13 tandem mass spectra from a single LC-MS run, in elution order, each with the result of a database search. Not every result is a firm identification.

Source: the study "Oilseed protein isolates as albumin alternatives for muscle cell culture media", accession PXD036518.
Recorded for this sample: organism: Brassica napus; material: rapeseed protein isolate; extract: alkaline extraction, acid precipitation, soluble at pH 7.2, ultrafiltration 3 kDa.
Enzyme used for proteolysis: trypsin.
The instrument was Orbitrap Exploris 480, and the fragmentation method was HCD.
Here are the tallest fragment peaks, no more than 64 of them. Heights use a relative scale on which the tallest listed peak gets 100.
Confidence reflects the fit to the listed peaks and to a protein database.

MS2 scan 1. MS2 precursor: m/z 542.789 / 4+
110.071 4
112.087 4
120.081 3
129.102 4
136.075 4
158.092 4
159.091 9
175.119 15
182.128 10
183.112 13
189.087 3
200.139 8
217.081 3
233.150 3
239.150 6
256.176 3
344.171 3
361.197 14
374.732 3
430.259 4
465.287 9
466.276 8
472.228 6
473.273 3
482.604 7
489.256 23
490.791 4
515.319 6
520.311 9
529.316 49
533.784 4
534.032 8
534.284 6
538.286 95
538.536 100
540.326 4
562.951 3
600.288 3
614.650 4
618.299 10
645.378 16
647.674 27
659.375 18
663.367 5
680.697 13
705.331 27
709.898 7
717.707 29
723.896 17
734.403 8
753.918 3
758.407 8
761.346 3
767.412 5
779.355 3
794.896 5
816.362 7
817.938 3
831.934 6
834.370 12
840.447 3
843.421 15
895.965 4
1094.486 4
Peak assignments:
  175.119 y1
  361.197 y2
  489.256 y3
  618.299 y4
  705.331 y5
  834.370 y6
  1094.486 y8
  794.896 y12++
  843.421 y13++
  614.650 y14+++
  647.674 y15+++
  680.697 y16+++
  840.447 b14++
  158.092 y1-NH3
  344.171 y2-NH3
  472.228 y3-NH3
  600.288 y4-H2O
  816.362 y6-H2O
  465.287 b4-H2O
  466.276 b4-NH3
  233.150 b4-H2O++
  529.316 b9-NH3++
  659.375 b11-NH3++
  723.896 b12-NH3++
  767.412 b13-NH3++
  831.934 b14-NH3++
  895.965 b15-NH3++
  200.139 a2
  538.286 prec-H2O++++
  538.536 prec-NH3++++
  189.087 internal ES-CO
  217.081 internal ES
  256.176 internal VR
  112.087 imm(R-NH3)
  136.075 imm(Y)
  159.091 imm(W)
Suggested sequence: QVVRPPLRQPYESEQWR
P(correct): 99%
Close rivals: none in contention

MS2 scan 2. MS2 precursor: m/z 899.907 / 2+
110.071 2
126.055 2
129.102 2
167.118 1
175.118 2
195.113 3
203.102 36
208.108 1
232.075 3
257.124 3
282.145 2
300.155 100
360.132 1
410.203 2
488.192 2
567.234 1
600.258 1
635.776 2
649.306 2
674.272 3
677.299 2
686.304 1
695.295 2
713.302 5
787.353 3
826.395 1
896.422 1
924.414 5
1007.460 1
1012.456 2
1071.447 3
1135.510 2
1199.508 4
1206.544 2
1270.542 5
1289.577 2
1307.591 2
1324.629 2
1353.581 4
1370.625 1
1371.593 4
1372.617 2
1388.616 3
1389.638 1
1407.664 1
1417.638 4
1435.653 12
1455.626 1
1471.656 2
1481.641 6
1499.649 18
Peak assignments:
  203.102 y2
  300.155 y3
  1012.456 y9
  232.075 b2
  360.132 b3
  488.192 b4
  674.272 b5
  787.353 b6
  924.414 b7
  1071.447 b8
  1199.508 b9
  600.258 b9++
  1270.542 b10
  635.776 b10++
  1371.593 b11
  686.304 b11++
  1499.649 b12
  282.145 y3-H2O
  410.203 y4-H2O
  1135.510 b9-CH4SO
  1206.544 b10-CH4SO
  1307.591 b11-CH4SO
  1353.581 b11-H2O
  677.299 b11-H2O++
  1435.653 b12-CH4SO
  1481.641 b12-H2O
  896.422 a7
  1471.656 a12
  167.118 internal PP-CO
  195.113 internal PP
  257.124 internal QQ
  110.071 imm(H)
Suggested sequence: AC(+57.02)QQWIHM(+15.99)QATQPPS
P(correct): 99%
Close rivals: none in contention

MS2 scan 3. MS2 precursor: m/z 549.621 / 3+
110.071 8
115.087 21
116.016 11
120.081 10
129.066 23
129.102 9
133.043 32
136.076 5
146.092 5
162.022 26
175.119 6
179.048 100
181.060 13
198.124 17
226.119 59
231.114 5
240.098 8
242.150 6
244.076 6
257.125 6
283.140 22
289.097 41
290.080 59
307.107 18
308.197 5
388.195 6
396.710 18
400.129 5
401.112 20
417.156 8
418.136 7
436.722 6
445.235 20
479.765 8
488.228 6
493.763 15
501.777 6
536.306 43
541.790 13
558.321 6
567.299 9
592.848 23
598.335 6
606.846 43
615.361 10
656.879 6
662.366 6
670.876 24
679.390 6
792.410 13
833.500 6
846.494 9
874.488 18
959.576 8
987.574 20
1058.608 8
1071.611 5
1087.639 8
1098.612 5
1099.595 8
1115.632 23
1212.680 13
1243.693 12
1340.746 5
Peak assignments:
  179.048 y1
  307.107 y2
  226.119 b2
  283.140 b3
  792.410 b7
  396.710 b7++
  445.235 b8++
  493.763 b9++
  1099.595 b10
  1212.680 b11
  606.846 b11++
  1340.746 b12
  670.876 b12++
  289.097 y2-H2O
  290.080 y2-NH3
  417.156 y3-H2O
  418.136 y3-NH3
  388.195 b7-NH3++
  436.722 b8-NH3++
  541.790 b10-NH3++
  598.335 b11-NH3++
  662.366 b12-NH3++
  198.124 a2
  1071.611 a10
  242.150 internal LQ
  257.125 internal QQ
  308.197 internal PPL
  133.043 imm(C(cam))
Suggested sequence: PQGPQQRPPLLQQC(+57.02)
P(correct): 99%
Close rivals: none in contention

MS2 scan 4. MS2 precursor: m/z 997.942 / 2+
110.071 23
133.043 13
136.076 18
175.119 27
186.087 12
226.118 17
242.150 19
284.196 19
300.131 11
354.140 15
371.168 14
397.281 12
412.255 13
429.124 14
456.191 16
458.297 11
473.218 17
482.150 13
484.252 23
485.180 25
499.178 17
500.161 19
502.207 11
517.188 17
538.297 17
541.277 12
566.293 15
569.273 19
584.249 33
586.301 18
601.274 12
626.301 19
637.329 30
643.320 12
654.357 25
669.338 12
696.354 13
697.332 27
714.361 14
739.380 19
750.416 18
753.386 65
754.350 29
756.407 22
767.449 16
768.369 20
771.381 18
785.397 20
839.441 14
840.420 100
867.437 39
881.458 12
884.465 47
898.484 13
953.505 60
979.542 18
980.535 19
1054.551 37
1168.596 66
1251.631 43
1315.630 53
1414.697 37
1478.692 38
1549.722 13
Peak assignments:
  175.119 y1
  538.297 y4
  753.386 y7
  840.420 y8
  953.505 y9
  1054.551 y10
  1168.596 y11
  1315.630 y12
  1478.692 y13
  1549.722 y14
  517.188 b5
  1251.631 y12-CH4SO
  1414.697 y13-CH4SO
  429.124 b4-NH3
  499.178 b5-H2O
  500.161 b5-NH3
  136.076 imm(Y)
Suggested sequence: TN(+0.98)DNAYM(+15.99)NTLSGGTSYLR
P(correct): 95%
Close rivals: none in contention

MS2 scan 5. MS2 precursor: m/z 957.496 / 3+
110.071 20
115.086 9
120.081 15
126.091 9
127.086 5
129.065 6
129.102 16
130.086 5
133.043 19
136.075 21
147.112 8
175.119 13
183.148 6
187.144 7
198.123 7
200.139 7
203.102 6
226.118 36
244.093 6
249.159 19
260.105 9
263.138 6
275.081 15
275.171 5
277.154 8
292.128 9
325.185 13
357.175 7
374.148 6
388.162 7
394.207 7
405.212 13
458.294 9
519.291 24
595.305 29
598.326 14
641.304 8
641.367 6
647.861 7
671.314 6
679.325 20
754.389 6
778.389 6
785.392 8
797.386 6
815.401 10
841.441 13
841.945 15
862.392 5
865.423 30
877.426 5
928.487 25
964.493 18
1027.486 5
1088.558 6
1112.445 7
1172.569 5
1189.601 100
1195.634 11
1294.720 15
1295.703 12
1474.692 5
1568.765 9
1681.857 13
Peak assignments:
  147.112 y1
  275.171 y2
  519.291 y4
  679.325 y5
  778.389 y6
  865.423 y7
  964.493 y8
  1189.601 y10
  595.305 y10++
  277.154 b2
  405.212 b3
  815.401 b7
  928.487 b8
  1195.634 b10
  598.326 b10++
  1294.720 b11
  647.861 b11++
  1681.857 b14
  841.441 b14++
  129.102 y1-H2O
  130.086 y1-NH3
  1172.569 y10-NH3
  1088.558 y18-NH3++
  797.386 b7-H2O
  249.159 a2
  198.123 internal PQ-CO
  226.118 internal PQ
  260.105 internal VC(+57.02)
  275.081 internal C(+57.02)N
  292.128 internal YQ
  325.185 internal NIP
  374.148 internal VC(+57.02)N
  388.162 internal C(+57.02)NI
  641.304 internal PK(+42.01)VC(+57.02)N
  671.314 internal PQVSVC(+57.02)
  754.389 internal PK(+42.01)VC(+57.02)NI
  110.071 imm(H)
  120.081 imm(F)
  126.091 imm(K(ac)-NH3)
  133.043 imm(C(cam))
  136.075 imm(Y)
  841.945 b14++ isotope
Suggested sequence: IYQTATHLPK(+42.01)VC(+57.02)NIPQVSVC(+57.02)PFQK
P(correct): 90%
Close rivals: none in contention

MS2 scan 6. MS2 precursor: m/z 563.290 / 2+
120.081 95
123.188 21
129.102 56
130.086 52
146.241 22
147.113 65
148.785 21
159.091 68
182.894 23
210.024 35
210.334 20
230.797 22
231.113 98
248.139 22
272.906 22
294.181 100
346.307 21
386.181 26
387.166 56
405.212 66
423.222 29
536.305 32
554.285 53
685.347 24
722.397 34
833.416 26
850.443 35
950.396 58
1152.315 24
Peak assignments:
  147.113 y1
  294.181 y2
  423.222 y3
  536.305 y4
  850.443 y6
  129.102 y1-H2O
  130.086 y1-NH3
  405.212 y3-H2O
  833.416 y6-NH3
  386.181 b3-H2O
  387.166 b3-NH3
  685.347 b5-H2O
  248.139 a2
  554.285 prec-H2O++
  120.081 imm(F)
  159.091 imm(W)
Suggested sequence: QFQWIEFK
P(correct): 99%
Close rivals: none in contention

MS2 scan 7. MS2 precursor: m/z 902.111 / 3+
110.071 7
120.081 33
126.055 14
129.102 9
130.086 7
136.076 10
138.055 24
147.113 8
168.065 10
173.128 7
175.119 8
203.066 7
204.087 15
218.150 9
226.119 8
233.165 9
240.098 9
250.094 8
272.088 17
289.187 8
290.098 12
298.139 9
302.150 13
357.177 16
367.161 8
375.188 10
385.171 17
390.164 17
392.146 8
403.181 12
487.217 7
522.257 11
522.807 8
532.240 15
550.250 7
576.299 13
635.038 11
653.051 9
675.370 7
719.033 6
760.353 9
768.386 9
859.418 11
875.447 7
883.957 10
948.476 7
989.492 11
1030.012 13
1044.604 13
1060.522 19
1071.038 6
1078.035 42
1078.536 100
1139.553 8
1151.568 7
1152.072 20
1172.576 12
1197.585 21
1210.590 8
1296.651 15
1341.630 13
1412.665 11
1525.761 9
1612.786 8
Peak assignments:
  147.113 y1
  218.150 y2
  289.187 y3
  576.299 y6
  675.370 y7
  875.447 y9
  989.492 y10
  1060.522 y11
  1197.585 y12
  1296.651 y13
  1078.035 y20++
  1151.568 y21++
  203.066 b2
  290.098 b3
  403.181 b4
  550.250 b5
  129.102 y1-H2O
  130.086 y1-NH3
  522.257 y11-NH3++
  272.088 b3-H2O
  385.171 b4-H2O
  532.240 b5-H2O
  375.188 a4
  357.177 internal QEV
  390.164 internal PYE
  760.353 internal PYELQE
  110.071 imm(H)
  120.081 imm(F)
  136.076 imm(Y)
  1078.536 y20++ isotope
Suggested sequence: SN(+0.98)SLFPYELQEVVHANAEVTGEAAK
P(correct): 98%
Close rivals: none in contention

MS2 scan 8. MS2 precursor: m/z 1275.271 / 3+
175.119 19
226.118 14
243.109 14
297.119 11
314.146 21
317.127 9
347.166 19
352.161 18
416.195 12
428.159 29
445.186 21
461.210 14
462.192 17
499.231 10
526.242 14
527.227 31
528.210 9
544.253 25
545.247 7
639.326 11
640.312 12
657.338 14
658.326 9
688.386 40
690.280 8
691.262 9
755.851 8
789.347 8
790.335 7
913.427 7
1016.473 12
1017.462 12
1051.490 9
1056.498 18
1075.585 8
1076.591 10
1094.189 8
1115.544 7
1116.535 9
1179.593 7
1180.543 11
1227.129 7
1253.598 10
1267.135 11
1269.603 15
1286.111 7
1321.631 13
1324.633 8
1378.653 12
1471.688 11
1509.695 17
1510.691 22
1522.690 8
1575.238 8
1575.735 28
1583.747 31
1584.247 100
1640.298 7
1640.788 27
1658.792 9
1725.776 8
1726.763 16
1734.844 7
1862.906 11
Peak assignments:
  175.119 y1
  347.166 y3
  462.192 y4
  691.262 y6
  790.335 y7
  1017.462 y9
  1116.535 y10
  1324.633 y12
  1510.691 y14
  755.851 y14++
  1726.763 y16
  913.427 y17++
  1051.490 y19++
  1286.111 y24++
  1321.631 y25++
  1378.653 y26++
  1471.688 y27++
  1584.247 y29++
  1640.788 y30++
  243.109 b2
  314.146 b3
  445.186 b4
  544.253 b5
  657.338 b6
  1253.598 b11
  1575.238 y29-H2O++
  1575.735 y29-NH3++
  297.119 b3-NH3
  428.159 b4-NH3
  526.242 b5-H2O
  527.227 b5-NH3
  639.326 b6-H2O
  640.312 b6-NH3
  1269.603 prec-NH3+++
  226.118 internal PQ
  317.127 internal NAM
  416.195 internal NAMV
Suggested sequence: QNAMVLPQWNANANAVLYVTDGEAHVQVVNDN(+0.98)GDR
P(correct): 80%
Close rivals: QNAMVLPQWNANANAVLYVTDGEAHVQVVN(+0.98)DNGDR (5%); QNAMVLPQWNANANAVLYVTDGEAHVQ(+0.98)VVNDNGDR (5%)

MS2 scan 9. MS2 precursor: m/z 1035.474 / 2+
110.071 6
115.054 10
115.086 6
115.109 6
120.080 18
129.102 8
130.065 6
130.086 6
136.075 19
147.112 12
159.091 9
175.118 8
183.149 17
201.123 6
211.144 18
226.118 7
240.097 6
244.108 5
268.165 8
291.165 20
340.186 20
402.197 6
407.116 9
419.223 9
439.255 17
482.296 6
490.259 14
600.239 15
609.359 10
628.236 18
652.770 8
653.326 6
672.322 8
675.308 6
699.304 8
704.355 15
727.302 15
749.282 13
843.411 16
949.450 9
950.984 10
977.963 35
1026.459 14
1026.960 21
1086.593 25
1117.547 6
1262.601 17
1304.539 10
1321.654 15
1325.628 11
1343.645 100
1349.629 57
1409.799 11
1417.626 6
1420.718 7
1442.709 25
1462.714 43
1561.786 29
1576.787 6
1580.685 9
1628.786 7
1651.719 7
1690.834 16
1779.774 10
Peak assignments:
  147.112 y1
  291.165 y3
  419.223 y4
  490.259 y5
  653.326 y6
  1117.547 y10
  1343.645 y12
  672.322 y12++
  1442.709 y13
  1628.786 y14
  843.411 y15++
  949.450 y17++
  977.963 y18++
  628.236 b6
  727.302 b7
  1304.539 b12
  1417.626 b13
  1580.685 b14
  1651.719 b15
  1779.774 b16
  129.102 y1-H2O
  130.086 y1-NH3
  402.197 y4-NH3
  1325.628 y12-H2O
  600.239 a6
  699.304 a7
  1026.459 prec-H2O++
  1026.960 prec-NH3++
  201.123 internal SI
  244.108 internal GW
  136.075 imm(Y)
  159.091 imm(W)
Suggested sequence: DGPDGWVPESIEIYAQGSK with a sodium ion in place of a proton (+21.982 Da) (unlocalised)
P(correct): 90%
Close rivals: none in contention

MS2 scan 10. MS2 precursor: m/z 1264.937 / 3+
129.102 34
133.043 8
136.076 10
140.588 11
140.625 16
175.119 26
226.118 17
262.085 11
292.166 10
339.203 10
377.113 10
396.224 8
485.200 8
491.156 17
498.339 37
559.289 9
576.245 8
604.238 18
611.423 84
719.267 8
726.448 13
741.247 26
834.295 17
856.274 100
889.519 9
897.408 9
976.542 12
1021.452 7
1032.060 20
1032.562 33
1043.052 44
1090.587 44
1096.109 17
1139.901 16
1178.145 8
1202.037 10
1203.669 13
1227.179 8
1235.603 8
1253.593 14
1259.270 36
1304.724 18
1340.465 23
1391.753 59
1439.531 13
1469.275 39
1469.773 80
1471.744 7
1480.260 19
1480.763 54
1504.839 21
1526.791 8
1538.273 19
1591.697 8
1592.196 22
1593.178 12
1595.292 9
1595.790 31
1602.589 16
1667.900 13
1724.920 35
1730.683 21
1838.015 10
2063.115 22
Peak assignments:
  175.119 y1
  498.339 y4
  611.423 y5
  726.448 y6
  889.519 y7
  976.542 y8
  1090.587 y9
  1203.669 y10
  1304.724 y11
  1391.753 y12
  1504.839 y13
  1667.900 y14
  1724.920 y15
  1838.015 y16
  2063.115 y18
  1032.060 y18++
  1096.109 y19++
  1227.179 y21++
  1469.275 y26++
  1526.791 y27++
  1595.292 y28++
  262.085 b2
  377.113 b3
  491.156 b4
  604.238 b5
  741.247 b6
  856.274 b7
  1340.465 b12
  1439.531 b13
  1602.589 b14
  1730.683 b15
  1591.697 b28++
  133.043 a1
  576.245 a5
  1259.270 prec-NH3+++
  226.118 internal PQ
  292.166 internal YK
  339.203 internal PQL
  396.224 internal PQLG
  485.200 internal PSNAD
  559.289 internal PQLGY
  136.076 imm(Y)
  1032.562 y18++ isotope
  1469.773 y26++ isotope
  1592.196 b28++ isotope
  1595.790 y28++ isotope
Suggested sequence: C(+57.02)TDNLDDPSNADVYKPQLGYISTLNSYDLPILR with a sodium ion in place of a proton (+21.982 Da); the site is not settled
P(correct): 90%
Close rivals: none in contention

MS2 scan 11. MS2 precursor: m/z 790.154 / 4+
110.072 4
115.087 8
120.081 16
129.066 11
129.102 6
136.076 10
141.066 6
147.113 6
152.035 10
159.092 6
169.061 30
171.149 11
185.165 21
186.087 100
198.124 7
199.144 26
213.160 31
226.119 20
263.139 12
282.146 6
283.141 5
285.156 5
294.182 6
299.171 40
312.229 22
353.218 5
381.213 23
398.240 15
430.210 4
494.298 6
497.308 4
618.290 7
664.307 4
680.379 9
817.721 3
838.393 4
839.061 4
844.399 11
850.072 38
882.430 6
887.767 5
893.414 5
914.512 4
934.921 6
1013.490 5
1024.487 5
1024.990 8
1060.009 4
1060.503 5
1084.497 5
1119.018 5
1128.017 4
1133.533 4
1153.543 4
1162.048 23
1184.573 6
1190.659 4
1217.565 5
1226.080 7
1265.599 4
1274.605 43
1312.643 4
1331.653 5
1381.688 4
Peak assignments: none
Suggested sequence: not identified

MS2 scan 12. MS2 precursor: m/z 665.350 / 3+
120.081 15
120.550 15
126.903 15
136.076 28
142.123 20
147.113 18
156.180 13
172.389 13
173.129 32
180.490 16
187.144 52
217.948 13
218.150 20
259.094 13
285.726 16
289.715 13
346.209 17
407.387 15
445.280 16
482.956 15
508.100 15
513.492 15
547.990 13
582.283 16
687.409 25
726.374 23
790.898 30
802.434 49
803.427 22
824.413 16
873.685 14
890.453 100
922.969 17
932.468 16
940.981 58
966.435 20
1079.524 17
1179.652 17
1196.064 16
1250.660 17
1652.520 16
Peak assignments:
  147.113 y1
  218.150 y2
  346.209 y3
  445.280 y4
  687.409 y6
  802.434 y7
  1250.660 y11
  890.453 y16++
  940.981 y17++
  966.435 b9
  1079.524 b10
  932.468 y17-NH3++
  726.374 b7-H2O
  187.144 a2
  259.094 internal EE
Suggested sequence: ITTVEEAAELIDELVQAK with a sodium ion in place of a proton (+21.982 Da) (unlocalised)
P(correct): 90%
Close rivals: none in contention

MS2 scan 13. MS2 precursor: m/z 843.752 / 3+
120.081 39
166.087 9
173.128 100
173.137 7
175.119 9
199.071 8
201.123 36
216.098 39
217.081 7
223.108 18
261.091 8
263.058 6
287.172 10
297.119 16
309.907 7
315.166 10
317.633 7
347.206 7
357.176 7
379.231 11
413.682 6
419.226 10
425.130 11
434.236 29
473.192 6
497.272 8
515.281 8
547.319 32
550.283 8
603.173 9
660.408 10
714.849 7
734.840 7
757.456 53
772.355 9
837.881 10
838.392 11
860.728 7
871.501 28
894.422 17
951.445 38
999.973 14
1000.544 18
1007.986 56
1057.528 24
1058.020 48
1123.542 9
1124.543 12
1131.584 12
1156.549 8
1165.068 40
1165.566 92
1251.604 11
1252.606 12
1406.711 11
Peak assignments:
  175.119 y1
  347.206 y3
  434.236 y4
  547.319 y5
  660.408 y6
  757.456 y7
  379.231 y7++
  871.501 y8
  1000.544 y9
  1131.584 y10
  1406.711 y12
  772.355 y13++
  837.881 y14++
  894.422 y15++
  951.445 y16++
  1007.986 y17++
  1057.528 y18++
  1165.068 y20++
  201.123 b2
  515.281 b5
  1123.542 b10
  1251.604 b11
  1156.549 y20-NH3++
  497.272 b5-H2O
  173.128 a2
  216.098 internal SQ
  261.091 internal ME
  315.166 internal SQV
  120.081 imm(F)
  1058.020 y18++ isotope
  1124.543 b10 isotope
  1165.566 y20++ isotope
  1252.606 b11 isotope
Suggested sequence: SISQVLNLMDQFMENPLLSATR plus a sodium ion in place of a proton (+21.982 Da), site not determined
P(correct): 90%
Close rivals: none in contention